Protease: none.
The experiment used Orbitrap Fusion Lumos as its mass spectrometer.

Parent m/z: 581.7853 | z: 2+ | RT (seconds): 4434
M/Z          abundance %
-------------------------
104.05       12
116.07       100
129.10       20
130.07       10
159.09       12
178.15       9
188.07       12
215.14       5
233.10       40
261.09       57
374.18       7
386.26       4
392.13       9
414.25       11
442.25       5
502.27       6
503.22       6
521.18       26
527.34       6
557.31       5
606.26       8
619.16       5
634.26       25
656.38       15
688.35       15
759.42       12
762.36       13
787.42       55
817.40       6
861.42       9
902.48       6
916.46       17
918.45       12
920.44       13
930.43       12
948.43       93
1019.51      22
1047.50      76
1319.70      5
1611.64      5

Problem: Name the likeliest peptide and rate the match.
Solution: MEMEIKWVP
ID confidence: 99%

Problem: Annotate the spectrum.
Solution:
y1+	116.07
b7+	948.43
b8+	1047.50
b2+	261.09
a2+	233.10
b4+	521.18
b5+	634.26
a8+	1019.51
a7+	920.44
b6+	762.36
immonium W	159.09
b7-H2O+	930.43
immonium M	104.05
internal KWV	414.25
b3+	392.13
a5+	606.26
internal MEI	374.18
internal EMEI	503.22
internal MEIK	502.27
y7+	902.48
internal IKWV	527.34
y2+	215.14
internal EIKW	557.31